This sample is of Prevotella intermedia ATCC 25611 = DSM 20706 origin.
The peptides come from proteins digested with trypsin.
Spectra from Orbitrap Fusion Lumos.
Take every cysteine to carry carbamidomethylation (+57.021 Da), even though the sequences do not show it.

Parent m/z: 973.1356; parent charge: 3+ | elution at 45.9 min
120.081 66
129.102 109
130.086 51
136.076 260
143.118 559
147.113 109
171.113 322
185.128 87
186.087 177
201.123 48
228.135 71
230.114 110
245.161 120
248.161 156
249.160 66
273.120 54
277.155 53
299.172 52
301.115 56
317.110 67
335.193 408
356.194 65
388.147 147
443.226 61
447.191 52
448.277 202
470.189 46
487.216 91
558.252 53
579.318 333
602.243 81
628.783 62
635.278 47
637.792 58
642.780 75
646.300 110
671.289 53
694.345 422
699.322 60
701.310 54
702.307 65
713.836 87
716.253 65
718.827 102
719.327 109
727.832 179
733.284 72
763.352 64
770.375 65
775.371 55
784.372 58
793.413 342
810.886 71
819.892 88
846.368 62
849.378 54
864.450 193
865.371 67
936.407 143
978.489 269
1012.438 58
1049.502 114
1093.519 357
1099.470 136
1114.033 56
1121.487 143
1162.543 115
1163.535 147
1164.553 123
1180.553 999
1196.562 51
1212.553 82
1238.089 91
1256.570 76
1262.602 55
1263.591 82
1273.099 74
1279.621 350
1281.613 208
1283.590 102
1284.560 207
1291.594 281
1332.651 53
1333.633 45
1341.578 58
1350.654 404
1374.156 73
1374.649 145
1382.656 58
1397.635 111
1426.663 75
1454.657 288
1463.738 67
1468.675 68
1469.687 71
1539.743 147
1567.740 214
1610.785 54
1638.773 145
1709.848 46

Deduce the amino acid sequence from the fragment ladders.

The precursor sits at m/z 973.1356 with charge 3+, so the neutral mass is 2916.385 Da.

The y-ion series, read from the C-terminus, with a start of 19.018 (water plus a proton):
y1 147.113: +128.095 = K
y2 248.161: +101.048 = T
y3 335.193: +87.032 = S
y4 448.277: +113.084 = L/I
y5 579.318: +131.041 = M
y6 694.345: +115.027 = D
y7 793.413: +99.068 = V
y8 864.450: +71.037 = A
y9 978.489: +114.039 = N
y10 1093.519: +115.030 = D
y11 1180.553: +87.034 = S
y12 1279.621: +99.068 = V
y13 1350.654: +71.033 = A
y14 1463.738: +113.084 = L/I
The whole peptide (MH+) lies 1453.65 above the last y ion, matching a gap, left open

We read the b series from the N-terminus, starting from a proton (1.007):
b2 171.113: +170.106 = a mass that would fit A + V, or G + L/I
b3 228.135: +57.022 = G
b4 356.194: +128.059 = Q
b5 443.226: +87.032 = S
b(n) 1162.543: +719.317 = a gap, left open
b(n) 1291.594: +129.051 = E
b(n) 1454.657: +163.063 = Y
b(n) 1567.740: +113.083 = L/I
b(n) 1638.773: +71.033 = A

Partial sequence: (170.106 Da)GQS(719.317 Da)EYLAVSDNAVDMLSTK. I and L are not distinguished.

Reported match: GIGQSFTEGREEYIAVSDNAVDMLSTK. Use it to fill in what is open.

Gap 170.106 -> GI (170.106)
Gap 719.317 -> FTEGRE (719.324)
The whole peptide comes to 2916.381 Da, against 2916.385 measured.

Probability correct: 0.99
Labelled peaks:
ion	m/z
y1	147.113
y2	248.161
y3	335.193
y4	448.277
y5	579.318
y6	694.345
y7	793.413
y8	864.450
y9	978.489
y10	1093.519
y11	1180.553
y12	1279.621
y13	1350.654
y14	1463.738
y19 2+	1049.502
y20 2+	1114.033
y21 2+	1164.553
y22 2+	1238.089
y23 2+	1281.613
y25 2+	1374.156
b2	171.113
b3	228.135
b4	356.194
b5	443.226
b11	1162.543
b12	1291.594
b12 2+	646.300
b13	1454.657
b13 2+	727.832
b14	1567.740
b14 2+	784.372
b15	1638.773
b15 2+	819.892
y1-H2O	129.102
y1-NH3	130.086
y11-NH3	1163.535
y12-NH3	1262.602
y13-H2O	1332.651
y13-NH3	1333.633
y23-NH3 2+	1273.099
b12-NH3 2+	637.792
b13-H2O 2+	718.827
b14-H2O 2+	775.371
b15-H2O 2+	810.886
b24-NH3 2+	1283.590
a2	143.118
a12	1263.591
a13	1426.663
a14	1539.743
a15	1610.785
internal-IA	185.128
internal-GQ	186.087
internal-LS	201.123
internal-YI-CO	249.160
internal-GQS	273.120
internal-YI	277.155
internal-IGQ	299.172
internal-DNA	301.115
internal-SDN	317.110
internal-SDNA	388.147
internal-DMLS	447.191
F immonium	120.081
Y immonium	136.076
b13-H2O 2+ isotope	719.327
y25 2+ isotope	1374.649